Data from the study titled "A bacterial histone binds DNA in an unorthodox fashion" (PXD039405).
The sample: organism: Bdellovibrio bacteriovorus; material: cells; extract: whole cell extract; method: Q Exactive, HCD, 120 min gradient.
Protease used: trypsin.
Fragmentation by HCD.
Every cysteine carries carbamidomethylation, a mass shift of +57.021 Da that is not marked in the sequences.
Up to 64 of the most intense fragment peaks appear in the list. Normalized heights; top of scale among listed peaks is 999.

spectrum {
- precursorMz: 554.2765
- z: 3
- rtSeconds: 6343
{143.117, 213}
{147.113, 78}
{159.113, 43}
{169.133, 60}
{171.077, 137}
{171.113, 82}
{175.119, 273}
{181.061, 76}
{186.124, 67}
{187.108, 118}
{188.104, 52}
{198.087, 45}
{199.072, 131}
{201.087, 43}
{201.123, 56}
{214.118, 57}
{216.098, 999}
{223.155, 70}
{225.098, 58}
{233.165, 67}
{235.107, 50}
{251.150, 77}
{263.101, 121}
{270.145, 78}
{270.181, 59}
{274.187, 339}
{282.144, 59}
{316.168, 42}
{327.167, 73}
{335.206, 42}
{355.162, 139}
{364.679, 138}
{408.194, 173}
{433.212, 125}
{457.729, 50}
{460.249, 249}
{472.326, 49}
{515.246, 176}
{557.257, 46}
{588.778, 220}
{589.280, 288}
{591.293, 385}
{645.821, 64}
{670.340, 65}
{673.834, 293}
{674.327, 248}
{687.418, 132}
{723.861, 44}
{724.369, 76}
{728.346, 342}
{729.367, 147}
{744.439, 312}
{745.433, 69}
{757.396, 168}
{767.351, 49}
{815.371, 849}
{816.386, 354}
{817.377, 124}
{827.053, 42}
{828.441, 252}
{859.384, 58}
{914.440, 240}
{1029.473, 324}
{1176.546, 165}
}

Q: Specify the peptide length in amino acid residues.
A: Its length is 15 residues.

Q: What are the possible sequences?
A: TNVGLFDVSHMGEVR
Match probability: 99%

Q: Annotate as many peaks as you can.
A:
m/z 143.117: internal-GL-CO
m/z 159.113: internal-VS-CO
m/z 171.113: internal-GL
m/z 175.119: y1
m/z 186.124: internal-NV-CO
m/z 187.108: internal-VS
m/z 188.104: a2
m/z 198.087: b2-H2O
m/z 199.072: b2-NH3
m/z 214.118: internal-NV
m/z 216.098: b2
m/z 225.098: internal-SH
m/z 235.107: internal-FD-CO
m/z 263.101: internal-FD
m/z 270.181: internal-VGL
m/z 274.187: y2
m/z 355.162: b4-NH3
m/z 364.679: y6^2+
m/z 408.194: y7^2+
m/z 457.729: y8^2+
m/z 460.249: y4
m/z 515.246: y9^2+
m/z 588.778: y10^2+
m/z 589.280: y10^2+ isotope
m/z 591.293: y5
m/z 673.834: y12^2+
m/z 728.346: y6
m/z 729.367: b7-H2O
m/z 815.371: y7
m/z 914.440: y8
m/z 1029.473: y9
m/z 1176.546: y10

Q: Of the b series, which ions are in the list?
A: b2.

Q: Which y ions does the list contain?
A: y1, y2, y4, y5, y6, y7, y8, y9, y10 and y12.

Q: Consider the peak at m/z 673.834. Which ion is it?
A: Identity of m/z 673.834: y12^2+ - the last 12 residues (GLFDVSHMGEVR), charge 2+.